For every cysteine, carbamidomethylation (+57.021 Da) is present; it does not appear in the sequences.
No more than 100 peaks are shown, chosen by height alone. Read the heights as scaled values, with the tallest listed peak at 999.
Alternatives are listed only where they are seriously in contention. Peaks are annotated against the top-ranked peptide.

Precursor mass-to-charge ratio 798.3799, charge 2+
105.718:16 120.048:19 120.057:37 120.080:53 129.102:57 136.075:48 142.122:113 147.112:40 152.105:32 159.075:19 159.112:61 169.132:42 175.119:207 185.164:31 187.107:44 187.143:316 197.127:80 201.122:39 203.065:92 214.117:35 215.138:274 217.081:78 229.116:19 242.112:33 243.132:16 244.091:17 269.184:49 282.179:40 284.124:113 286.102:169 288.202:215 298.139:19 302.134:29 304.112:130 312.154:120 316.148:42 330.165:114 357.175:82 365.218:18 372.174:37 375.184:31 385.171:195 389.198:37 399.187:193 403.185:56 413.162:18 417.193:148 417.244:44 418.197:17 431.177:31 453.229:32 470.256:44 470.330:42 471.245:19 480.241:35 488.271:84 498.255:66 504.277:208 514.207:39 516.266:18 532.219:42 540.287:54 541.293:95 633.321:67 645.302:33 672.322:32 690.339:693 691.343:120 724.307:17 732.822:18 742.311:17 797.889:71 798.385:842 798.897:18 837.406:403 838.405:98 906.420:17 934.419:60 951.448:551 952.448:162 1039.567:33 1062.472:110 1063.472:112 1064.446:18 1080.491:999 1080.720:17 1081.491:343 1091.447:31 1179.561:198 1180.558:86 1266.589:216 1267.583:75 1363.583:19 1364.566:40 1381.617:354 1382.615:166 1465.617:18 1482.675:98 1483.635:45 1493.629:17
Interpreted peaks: y1 +R 175.119; y2 +I 288.202; y3 +E 417.244; y4 +S 504.277; y5 +E 633.321; y6 +G 690.339; y7 +F 837.406; y8 +N 951.448; y9 +E 1080.491; y10 +V 1179.561; y11 +S 1266.589; y12 +D 1381.617; y13 +T 1482.675; b2 +IT 215.138; b3 +D 330.165; b4 +S 417.193; b5 +V 516.266; b6 +E 645.302; b8 +NF 906.420; y6-H2O 672.322; y8-NH3 934.419; y9-H2O 1062.472; y9-NH3 1063.472; b2-H2O 197.127; b3-H2O 312.154; b4-H2O 399.187; b5-H2O 498.255; a2 187.143; a4 389.198; a5 488.271; internal-SV-CO 159.112; internal-SV 187.107; internal-VE-CO 201.122; internal-DS 203.065; internal-TD 217.081; internal-VE 229.116; internal-EI 243.132; internal-EN 244.091; internal-DSV-H2O 284.124; internal-TDS-H2O 286.102; internal-SVE-H2O 298.139; internal-DSV 302.134; internal-TDS 304.112; internal-SVE 316.148; internal-DSVE 431.177; imm(F) 120.080; b4 13C 418.197; y6 13C 691.343; y7 13C 838.405; y8 13C 952.448; y9 13C 1081.491; y10 13C 1180.558; y11 13C 1267.583; y12 13C 1382.615
Suggested sequence: ITDSVENFGESEIR, probability 0.99
Modifications: none
Molecular formula: C67H106N18O27
Monoisotopic mass: 1594.7475 Da
Precursor mass error: -1.4 ppm
Share of listed intensity explained: 75%
Organism: Dictyostelium discoideum
Measured neutral mass: 1594.745 Da

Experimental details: Species listed for the study: Dictyostelium discoideum and Salmonella enterica subsp. enterica serovar Typhimurium str. 14028S. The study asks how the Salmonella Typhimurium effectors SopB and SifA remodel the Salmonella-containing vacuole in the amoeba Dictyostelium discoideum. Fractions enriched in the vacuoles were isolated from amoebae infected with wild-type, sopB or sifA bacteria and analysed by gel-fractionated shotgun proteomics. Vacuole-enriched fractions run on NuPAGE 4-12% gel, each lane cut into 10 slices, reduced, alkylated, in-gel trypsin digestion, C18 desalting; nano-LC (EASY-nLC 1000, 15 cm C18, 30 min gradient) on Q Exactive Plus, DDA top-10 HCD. Sample conditions: fraction: gel slice 6. Proteins were digested with trypsin. These are HCD spectra.